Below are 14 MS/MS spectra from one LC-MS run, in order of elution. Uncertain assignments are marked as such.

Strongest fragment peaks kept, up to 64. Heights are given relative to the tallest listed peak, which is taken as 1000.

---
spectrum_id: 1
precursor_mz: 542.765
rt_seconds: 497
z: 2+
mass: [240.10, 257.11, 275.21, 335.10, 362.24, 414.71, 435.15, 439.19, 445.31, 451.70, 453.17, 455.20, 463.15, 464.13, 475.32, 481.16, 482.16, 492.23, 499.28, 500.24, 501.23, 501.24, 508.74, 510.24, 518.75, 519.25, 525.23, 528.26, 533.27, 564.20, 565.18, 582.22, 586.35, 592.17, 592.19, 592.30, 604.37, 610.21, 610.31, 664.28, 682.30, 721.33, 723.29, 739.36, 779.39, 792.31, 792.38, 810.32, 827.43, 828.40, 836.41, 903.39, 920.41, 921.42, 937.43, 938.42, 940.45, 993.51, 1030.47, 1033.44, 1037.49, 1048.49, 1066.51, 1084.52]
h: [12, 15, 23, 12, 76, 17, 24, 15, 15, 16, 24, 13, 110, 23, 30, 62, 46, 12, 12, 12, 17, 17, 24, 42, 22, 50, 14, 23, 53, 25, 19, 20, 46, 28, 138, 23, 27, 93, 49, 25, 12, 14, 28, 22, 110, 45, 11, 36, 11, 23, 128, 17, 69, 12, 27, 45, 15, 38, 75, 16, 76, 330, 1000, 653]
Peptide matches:
  QQAEEISKK and an aluminium ion in place of three protons (+23.958 Da), position not fixed by the fragments, 90%
What each peak is:
275.21 → y2
362.24 → y3
475.32 → y4
604.37 → y5
828.40 → y7
481.16 → b4
610.21 → b5
723.29 → b6
810.32 → b7
938.42 → b8
586.35 → y5-H2O
739.36 → y6-H2O
240.10 → b2-NH3
463.15 → b4-H2O
464.13 → b4-NH3
592.19 → b5-H2O
792.31 → b7-H2O
920.41 → b8-H2O
453.17 → a4
1084.52 → prec

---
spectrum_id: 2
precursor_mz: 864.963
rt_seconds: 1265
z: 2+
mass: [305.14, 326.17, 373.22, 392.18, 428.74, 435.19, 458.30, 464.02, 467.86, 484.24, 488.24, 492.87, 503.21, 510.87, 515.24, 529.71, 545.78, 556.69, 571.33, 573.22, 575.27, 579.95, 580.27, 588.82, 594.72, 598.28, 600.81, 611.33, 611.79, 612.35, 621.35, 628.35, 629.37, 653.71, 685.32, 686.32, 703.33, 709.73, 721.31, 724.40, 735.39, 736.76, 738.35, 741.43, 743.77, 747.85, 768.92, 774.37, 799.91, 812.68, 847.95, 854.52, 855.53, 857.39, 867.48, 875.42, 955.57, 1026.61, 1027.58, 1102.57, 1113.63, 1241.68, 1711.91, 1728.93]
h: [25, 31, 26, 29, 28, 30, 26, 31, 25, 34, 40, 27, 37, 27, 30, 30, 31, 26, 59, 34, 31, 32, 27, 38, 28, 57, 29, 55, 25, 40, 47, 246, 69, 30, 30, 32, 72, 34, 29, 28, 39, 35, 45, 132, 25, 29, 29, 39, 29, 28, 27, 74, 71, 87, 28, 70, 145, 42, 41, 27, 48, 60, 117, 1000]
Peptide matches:
  ITSADQSATLIGNK(+57.02)PR, 70%
What each peak is:
571.33 → y4
628.35 → y5
741.43 → y6
854.52 → y7
955.57 → y8
1026.61 → y9
1113.63 → y10
1241.68 → y11
621.35 → y11^2
488.24 → b5
703.33 → b7
774.37 → b8
875.42 → b9
611.33 → y5-NH3
724.40 → y6-NH3
612.35 → y11-H2O^2
799.91 → y15-NH3^2
598.28 → b6-H2O
685.32 → b7-H2O
857.39 → b9-H2O
1728.93 → prec

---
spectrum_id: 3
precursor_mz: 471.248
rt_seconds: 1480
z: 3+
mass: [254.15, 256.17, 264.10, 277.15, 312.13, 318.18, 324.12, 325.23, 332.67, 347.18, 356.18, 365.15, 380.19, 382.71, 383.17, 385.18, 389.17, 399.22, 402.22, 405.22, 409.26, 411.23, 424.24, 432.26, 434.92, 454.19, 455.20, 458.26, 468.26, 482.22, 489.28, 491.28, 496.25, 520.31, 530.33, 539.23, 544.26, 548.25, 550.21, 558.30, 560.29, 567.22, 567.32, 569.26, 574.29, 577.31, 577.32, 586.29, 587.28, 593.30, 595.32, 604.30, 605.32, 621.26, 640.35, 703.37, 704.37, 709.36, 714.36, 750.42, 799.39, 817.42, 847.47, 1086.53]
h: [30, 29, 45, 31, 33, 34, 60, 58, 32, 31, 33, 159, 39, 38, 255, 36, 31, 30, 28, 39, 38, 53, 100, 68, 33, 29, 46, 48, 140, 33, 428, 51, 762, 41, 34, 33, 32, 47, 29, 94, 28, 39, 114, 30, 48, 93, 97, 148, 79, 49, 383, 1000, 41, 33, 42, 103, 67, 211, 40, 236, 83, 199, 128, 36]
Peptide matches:
  HSSALVNVN(+0.98)GSIGR, 99%
Modifications: deamidation on N9; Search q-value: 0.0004
What each peak is:
432.26 → y4
489.28 → y5
604.30 → y6
703.37 → y7
817.42 → y8
312.13 → b3
383.17 → b4
496.25 → b5
595.32 → b6
709.36 → b7
586.29 → y6-H2O
587.28 → y6-NH3
365.15 → b4-H2O
577.31 → b6-H2O
468.26 → a5
567.32 → a6

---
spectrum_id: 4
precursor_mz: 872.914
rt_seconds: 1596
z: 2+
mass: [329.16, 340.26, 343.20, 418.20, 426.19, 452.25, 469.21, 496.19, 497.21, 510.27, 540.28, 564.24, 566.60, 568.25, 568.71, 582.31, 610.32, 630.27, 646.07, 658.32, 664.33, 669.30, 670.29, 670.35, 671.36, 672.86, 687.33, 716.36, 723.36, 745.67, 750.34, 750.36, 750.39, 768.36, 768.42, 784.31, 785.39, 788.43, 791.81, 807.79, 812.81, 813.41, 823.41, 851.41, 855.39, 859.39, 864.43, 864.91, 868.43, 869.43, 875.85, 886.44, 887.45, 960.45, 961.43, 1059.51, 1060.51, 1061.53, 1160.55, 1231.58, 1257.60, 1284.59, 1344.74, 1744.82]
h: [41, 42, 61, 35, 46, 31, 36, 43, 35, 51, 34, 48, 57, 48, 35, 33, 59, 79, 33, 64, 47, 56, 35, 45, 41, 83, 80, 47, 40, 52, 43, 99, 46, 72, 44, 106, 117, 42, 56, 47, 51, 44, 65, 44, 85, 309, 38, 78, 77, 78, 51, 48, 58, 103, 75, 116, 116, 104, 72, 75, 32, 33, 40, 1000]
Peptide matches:
  WAANAATVTPSADAADGR, 90%
Modifications: none; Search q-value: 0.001
What each peak is:
418.20 → y4
859.39 → y9
960.45 → y10
1059.51 → y11
1160.55 → y12
1231.58 → y13
329.16 → b3
785.39 → b8
886.44 → b9
497.21 → b5-NH3
568.25 → b6-NH3
669.30 → b7-NH3
768.36 → b8-NH3
868.43 → b9-H2O
869.43 → b9-NH3
1744.82 → prec
1060.51 → y11 13C

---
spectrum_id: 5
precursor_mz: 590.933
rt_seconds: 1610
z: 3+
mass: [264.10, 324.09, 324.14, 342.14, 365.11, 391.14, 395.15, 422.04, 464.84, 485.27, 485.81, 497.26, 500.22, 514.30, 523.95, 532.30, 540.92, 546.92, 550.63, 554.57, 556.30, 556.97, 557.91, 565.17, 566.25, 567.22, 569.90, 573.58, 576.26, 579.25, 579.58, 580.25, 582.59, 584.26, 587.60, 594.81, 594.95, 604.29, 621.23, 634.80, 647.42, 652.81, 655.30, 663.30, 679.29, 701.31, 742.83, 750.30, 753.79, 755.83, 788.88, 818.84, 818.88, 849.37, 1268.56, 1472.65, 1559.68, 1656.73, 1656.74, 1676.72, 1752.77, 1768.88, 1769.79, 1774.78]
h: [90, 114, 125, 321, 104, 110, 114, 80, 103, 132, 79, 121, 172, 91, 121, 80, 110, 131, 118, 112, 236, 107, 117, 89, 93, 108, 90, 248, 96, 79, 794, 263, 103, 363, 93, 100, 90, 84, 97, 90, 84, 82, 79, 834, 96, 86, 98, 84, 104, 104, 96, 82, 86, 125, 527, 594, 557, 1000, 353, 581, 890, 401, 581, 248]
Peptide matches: unassigned

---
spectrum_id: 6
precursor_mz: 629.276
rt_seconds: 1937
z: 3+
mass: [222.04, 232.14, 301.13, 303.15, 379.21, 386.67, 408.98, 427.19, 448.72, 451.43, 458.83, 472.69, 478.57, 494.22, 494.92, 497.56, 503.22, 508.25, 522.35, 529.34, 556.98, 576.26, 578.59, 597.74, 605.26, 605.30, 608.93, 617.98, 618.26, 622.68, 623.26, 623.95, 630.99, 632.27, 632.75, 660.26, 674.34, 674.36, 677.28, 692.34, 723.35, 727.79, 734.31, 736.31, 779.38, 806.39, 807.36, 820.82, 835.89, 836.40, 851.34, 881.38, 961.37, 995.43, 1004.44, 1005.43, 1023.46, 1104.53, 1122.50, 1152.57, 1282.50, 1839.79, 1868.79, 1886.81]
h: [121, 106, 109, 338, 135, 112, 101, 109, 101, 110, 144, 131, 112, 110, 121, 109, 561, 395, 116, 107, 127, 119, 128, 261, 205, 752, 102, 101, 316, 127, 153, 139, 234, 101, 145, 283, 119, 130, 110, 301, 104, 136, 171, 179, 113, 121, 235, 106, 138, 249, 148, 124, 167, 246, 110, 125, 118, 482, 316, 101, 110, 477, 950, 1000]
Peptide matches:
  GKNDFDGFN(-17.03)TDSPEFGR, 35%
What each peak is:
232.14 → y2
379.21 → y3
508.25 → y4
605.30 → y5
303.15 → y5^2
692.34 → y6
807.36 → y7
1005.43 → y9
503.22 → y9^2
605.26 → y11^2
736.31 → y13^2
677.28 → b6
734.31 → b7
881.38 → b8
597.74 → b11^2
494.22 → y9-H2O^2
727.79 → y13-NH3^2
660.26 → b6-NH3
961.37 → b9-NH3
632.75 → b12-NH3^2
623.26 → prec-H2O^3

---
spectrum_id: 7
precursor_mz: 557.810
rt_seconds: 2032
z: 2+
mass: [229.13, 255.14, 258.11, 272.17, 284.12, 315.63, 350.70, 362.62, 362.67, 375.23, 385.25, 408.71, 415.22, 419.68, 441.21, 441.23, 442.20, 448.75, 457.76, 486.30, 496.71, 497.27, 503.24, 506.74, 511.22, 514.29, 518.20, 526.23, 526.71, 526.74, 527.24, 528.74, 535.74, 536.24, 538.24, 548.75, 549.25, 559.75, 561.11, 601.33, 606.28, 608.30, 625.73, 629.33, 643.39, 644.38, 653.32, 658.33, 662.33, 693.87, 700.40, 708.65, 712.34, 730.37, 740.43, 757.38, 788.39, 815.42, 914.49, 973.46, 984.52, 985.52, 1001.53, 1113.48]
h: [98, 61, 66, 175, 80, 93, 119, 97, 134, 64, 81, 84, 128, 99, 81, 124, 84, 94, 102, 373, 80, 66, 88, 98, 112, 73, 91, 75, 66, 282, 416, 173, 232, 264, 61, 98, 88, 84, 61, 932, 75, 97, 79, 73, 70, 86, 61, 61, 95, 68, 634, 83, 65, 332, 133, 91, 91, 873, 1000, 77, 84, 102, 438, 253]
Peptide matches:
  LSVDVDTIPR, 99%
Modifications: none; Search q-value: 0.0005
What each peak is:
272.17 → y2
385.25 → y3
486.30 → y4
601.33 → y5
700.40 → y6
350.70 → y6^2
815.42 → y7
914.49 → y8
457.76 → y8^2
1001.53 → y9
415.22 → b4
514.29 → b5
730.37 → b7
255.14 → y2-NH3
448.75 → y8-H2O^2
984.52 → y9-NH3
712.34 → b7-H2O
985.52 → y9-NH3 13C

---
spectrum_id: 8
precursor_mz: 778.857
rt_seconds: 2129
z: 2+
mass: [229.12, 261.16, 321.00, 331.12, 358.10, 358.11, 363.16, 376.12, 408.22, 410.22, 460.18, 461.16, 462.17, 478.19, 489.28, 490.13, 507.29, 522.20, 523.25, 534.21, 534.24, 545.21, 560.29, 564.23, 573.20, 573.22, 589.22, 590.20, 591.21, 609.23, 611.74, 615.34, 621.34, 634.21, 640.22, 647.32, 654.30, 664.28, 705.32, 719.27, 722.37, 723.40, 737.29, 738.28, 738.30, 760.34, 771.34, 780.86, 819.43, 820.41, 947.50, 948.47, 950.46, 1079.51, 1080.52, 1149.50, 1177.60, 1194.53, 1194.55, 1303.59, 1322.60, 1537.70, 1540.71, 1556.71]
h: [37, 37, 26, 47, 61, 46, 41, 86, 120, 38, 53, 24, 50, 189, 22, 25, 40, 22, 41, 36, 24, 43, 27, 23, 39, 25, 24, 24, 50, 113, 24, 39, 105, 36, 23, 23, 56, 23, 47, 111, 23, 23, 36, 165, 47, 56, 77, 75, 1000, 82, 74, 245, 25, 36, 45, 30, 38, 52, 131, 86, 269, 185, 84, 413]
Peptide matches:
  FSQDMQ(+0.98)PTNVFGGK, 99%
Modifications: deamidation on Q6
What each peak is:
261.16 → y3
408.22 → y4
507.29 → y5
621.34 → y6
819.43 → y8
410.22 → y8^2
948.47 → y9
1079.51 → y10
1194.55 → y11
1322.60 → y12
705.32 → y13^2
363.16 → b3
478.19 → b4
609.23 → b5
738.28 → b6
1149.50 → b10
460.18 → b4-H2O
1556.71 → prec
376.12 → int DMQ(+0.98)
1080.52 → y10 13C

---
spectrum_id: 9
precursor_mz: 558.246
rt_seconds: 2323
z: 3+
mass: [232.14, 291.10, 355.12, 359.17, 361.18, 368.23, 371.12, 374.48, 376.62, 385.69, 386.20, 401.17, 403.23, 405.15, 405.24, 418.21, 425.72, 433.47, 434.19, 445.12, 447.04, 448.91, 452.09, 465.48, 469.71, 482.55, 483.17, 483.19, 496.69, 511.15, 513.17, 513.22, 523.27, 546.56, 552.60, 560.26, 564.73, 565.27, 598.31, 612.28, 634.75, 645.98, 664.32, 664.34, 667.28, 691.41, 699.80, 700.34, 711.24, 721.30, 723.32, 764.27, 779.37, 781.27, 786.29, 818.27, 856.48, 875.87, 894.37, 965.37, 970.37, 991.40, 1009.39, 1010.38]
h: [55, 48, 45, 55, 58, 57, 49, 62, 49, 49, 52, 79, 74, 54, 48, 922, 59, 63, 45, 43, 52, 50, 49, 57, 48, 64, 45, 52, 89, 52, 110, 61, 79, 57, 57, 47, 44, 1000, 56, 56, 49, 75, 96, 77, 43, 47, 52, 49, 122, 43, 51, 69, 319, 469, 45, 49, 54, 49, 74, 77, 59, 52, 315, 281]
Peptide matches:
  TLQNAEAIDVFGEGR + an iron(III) ion in place of three protons (+52.911 Da) (site open), 90%
What each peak is:
232.14 → y2
361.18 → y3
418.21 → y4
565.27 → y5
664.34 → y6
779.37 → y7
781.27 → b7
894.37 → b8
1009.39 → b9
401.17 → y4-NH3

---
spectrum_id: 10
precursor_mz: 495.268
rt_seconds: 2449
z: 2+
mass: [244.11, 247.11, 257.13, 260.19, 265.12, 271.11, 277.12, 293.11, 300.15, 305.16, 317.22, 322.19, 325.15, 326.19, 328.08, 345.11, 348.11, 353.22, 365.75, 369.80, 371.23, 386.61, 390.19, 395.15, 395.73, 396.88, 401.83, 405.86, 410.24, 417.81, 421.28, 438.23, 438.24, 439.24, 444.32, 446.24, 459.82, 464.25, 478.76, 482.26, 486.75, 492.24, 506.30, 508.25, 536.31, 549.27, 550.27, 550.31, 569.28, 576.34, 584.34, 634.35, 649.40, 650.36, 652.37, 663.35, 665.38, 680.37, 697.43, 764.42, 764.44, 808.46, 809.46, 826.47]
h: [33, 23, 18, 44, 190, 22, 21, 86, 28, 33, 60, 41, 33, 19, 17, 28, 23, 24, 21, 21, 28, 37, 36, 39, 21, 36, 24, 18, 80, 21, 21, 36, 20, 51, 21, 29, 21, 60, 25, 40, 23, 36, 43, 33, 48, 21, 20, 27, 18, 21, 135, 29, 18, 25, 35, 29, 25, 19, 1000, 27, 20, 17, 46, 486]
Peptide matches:
  YELD(-18.01)GLGLK, 85%
Modifications: dehydration on D4; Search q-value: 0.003
What each peak is:
260.19 → y2
317.22 → y3
584.34 → y6
697.43 → y7
826.47 → y8
293.11 → b2
808.46 → y8-H2O
265.12 → a2
486.75 → prec-NH3^2
325.15 → int D(-18.01)GLG

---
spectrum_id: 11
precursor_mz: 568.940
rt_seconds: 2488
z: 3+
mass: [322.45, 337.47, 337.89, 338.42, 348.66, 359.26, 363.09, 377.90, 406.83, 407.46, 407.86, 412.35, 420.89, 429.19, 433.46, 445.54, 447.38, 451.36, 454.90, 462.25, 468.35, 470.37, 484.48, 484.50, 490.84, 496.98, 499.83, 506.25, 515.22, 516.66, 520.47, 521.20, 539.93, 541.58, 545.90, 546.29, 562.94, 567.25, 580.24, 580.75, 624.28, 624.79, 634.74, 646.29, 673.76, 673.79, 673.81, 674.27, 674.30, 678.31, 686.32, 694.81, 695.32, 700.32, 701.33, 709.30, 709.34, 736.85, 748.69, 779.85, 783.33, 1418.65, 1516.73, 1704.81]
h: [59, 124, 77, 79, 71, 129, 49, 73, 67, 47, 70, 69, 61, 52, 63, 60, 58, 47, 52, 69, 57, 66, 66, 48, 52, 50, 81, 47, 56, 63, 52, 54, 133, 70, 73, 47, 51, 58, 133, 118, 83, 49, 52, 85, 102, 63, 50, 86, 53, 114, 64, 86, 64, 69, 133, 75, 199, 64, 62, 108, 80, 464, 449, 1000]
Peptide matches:
  STVAVTDATFEADVLK with a calcium ion in place of two protons (+37.947 Da) (unlocalised), 40%
What each peak is:
359.26 → y3
624.28 → y11^2
673.81 → y12^2
709.34 → y13^2
1516.73 → y14
506.25 → y14^3
539.93 → y15^3
783.33 → b8
700.32 → y13-H2O^2
562.94 → prec-H2O^3
1704.81 → prec

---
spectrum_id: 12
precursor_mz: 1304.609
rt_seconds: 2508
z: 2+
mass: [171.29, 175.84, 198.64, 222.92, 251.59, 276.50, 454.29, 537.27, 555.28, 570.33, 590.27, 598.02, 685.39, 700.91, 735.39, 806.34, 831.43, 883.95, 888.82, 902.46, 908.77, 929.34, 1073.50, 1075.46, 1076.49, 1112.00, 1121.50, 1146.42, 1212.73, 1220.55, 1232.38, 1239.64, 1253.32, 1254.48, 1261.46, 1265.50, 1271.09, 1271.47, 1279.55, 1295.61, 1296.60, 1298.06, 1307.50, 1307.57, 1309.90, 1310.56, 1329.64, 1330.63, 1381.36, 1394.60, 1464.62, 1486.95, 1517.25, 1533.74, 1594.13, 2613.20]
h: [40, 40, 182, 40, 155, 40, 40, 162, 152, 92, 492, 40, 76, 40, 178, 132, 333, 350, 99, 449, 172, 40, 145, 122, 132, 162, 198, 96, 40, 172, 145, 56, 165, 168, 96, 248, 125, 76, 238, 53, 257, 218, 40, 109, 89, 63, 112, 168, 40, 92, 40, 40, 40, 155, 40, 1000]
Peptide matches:
  APSIGELYAPQSN(+0.98)GFPTATDPC(+57.02)SAR, 90%
Modifications: deamidation on N13 and carbamidomethylation on C22; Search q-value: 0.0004
What each peak is:
590.27 → y5
806.34 → y7
1075.46 → y10
1279.55 → y12
1394.60 → y13
1220.55 → y23^2
555.28 → b6
831.43 → b8
902.46 → b9
1329.64 → b13
1533.74 → b15
1464.62 → y14-NH3
1112.00 → y21-NH3^2
537.27 → b6-H2O
1295.61 → prec-H2O^2
1330.63 → b13 13C

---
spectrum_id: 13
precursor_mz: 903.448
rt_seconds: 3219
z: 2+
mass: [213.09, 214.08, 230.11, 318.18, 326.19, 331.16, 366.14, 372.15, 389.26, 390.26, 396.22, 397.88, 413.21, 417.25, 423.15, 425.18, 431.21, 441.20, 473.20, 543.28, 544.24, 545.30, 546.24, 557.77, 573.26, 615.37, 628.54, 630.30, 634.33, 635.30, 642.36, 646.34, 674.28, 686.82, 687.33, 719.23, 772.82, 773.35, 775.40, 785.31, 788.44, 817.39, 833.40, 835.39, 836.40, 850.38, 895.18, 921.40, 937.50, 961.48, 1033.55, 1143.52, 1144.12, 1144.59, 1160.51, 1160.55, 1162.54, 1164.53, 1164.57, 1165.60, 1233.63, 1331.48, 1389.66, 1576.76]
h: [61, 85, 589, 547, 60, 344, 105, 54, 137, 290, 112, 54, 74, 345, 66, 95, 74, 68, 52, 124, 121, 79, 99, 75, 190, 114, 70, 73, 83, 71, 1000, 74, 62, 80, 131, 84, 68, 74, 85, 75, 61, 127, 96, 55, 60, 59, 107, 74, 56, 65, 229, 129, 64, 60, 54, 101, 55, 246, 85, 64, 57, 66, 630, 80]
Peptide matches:
  VAFVPGAPFFAENQTPN, 90%
Modifications: none; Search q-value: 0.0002
What each peak is:
230.11 → y2
331.16 → y3
573.26 → y5
773.35 → y7
1164.53 → y10
1389.66 → y13
318.18 → b3
417.25 → b4
642.36 → b7
1033.55 → b10
1233.63 → b12
1576.76 → b15
213.09 → y2-NH3
389.26 → a4
473.20 → int ENQT

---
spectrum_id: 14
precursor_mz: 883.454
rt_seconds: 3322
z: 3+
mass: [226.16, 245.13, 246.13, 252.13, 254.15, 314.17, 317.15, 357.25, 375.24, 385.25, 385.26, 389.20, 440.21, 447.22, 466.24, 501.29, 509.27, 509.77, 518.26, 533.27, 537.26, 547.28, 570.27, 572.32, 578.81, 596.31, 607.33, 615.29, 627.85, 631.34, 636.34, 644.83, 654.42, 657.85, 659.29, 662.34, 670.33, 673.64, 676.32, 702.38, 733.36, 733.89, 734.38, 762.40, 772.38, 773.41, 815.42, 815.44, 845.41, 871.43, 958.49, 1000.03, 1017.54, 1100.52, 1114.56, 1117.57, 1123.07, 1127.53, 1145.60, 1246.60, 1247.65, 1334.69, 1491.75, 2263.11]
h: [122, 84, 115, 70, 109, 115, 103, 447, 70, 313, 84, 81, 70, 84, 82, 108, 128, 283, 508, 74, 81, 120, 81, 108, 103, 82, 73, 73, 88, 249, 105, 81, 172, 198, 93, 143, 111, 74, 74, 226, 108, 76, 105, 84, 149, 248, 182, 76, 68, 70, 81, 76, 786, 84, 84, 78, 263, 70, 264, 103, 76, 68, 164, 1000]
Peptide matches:
  VTAIPEGFEVIGTSTGAPFAAIANDAK selected as M+1, 90%
Modifications: none; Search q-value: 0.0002
What each peak is:
447.22 → y4
518.26 → y5
631.34 → y6
702.38 → y7
773.41 → y8
1017.54 → y10
509.27 → y10^2
1145.60 → y12
1491.75 → y16
2263.11 → y23
385.25 → b4
815.42 → b8
1123.07 → y23-H2O^2
254.15 → b3-H2O
357.25 → a4
317.15 → int STGA
509.77 → y10^2 13C

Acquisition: The sample was prepared from Caulobacter vibrioides NA1000. Conditions of this sample: strain: NA1000; medium: PYE. The digestion used trypsin. Instrument | timsTOF Pro.